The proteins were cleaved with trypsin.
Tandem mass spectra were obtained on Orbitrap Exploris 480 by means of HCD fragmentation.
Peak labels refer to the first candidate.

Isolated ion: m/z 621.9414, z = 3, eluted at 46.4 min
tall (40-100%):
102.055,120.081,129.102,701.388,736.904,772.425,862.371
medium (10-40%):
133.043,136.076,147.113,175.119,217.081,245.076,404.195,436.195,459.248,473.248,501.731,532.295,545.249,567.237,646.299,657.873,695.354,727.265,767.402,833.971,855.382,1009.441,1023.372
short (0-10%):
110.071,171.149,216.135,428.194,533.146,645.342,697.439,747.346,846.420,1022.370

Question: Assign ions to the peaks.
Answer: 147.113 (y(1)), 404.195 (y(3)), 532.295 (y(4)), 695.354 (y(5)), 855.382 (y(6)), 428.194 (y(6)++), 501.731 (y(7)++), 545.249 (b(4)), 646.299 (b(5)), 747.346 (b(6)), 862.371 (b(7)), 1009.441 (b(8)), 129.102 (y(1)-H2O), 120.081 (immonium F), 133.043 (immonium C(cam)), 136.076 (immonium Y)

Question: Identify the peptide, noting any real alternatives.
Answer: RC[+57.0215]LDTTDFC[+57.0215]YKPC[+57.0215]K
Match confidence: confident

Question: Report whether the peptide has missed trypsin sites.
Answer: Missed cleavage count: 1; located after R1.

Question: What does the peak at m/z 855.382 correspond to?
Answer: m/z 855.382 is due to y(6), that is, the last 6 residues (CYKPCK), charge 1+.

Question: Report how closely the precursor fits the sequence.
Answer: Computed m/z 621.9444, giving -4.8 ppm error.

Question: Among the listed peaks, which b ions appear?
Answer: b4, b5, b6, b7 and b8.